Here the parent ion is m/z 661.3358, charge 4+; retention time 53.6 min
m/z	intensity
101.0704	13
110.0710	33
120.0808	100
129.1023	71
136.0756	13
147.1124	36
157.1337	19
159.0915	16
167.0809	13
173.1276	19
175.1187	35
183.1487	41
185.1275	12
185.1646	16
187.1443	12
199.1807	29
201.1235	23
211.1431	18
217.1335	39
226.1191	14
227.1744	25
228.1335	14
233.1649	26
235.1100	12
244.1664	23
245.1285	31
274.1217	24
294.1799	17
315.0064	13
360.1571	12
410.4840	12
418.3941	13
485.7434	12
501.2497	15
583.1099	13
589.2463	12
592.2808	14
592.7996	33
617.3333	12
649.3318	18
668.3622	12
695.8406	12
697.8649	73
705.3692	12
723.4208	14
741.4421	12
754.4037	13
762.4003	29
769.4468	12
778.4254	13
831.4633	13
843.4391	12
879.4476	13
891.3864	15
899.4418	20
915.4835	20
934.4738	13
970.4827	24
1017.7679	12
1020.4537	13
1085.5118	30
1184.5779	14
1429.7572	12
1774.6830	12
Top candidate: LC[+57.0215]LNFQDPFLPLVDAHGIEKC[+57.0215]R
Certainty: confident
Other candidates: -
Mods: carbamidomethylation on C2 and carbamidomethylation on C21
Chemical formula: C118H184N32O33S2
Calculated monoisotopic mass: 2641.3145 Da
Precursor mass error: -0.2 ppm
Bond coverage: 14 of 21
Assignments:
Imm-Q	101.0704
Imm-H	110.0710
Imm-F	120.0808
y1	175.1187
b2	274.1217
int. DPF	360.1571
y8++	485.7434
b4	501.2497
y4	592.2808
y10++	592.7996
y11++	649.3318
y12++	697.8649
y5	705.3692
y13++	754.4037
y6	762.4003
b7	891.3864
y7	899.4418
y8	970.4827
y9	1085.5118
y10	1184.5779

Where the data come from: Which fragmentation method? HCD. These are synthetic peptides, not a digest.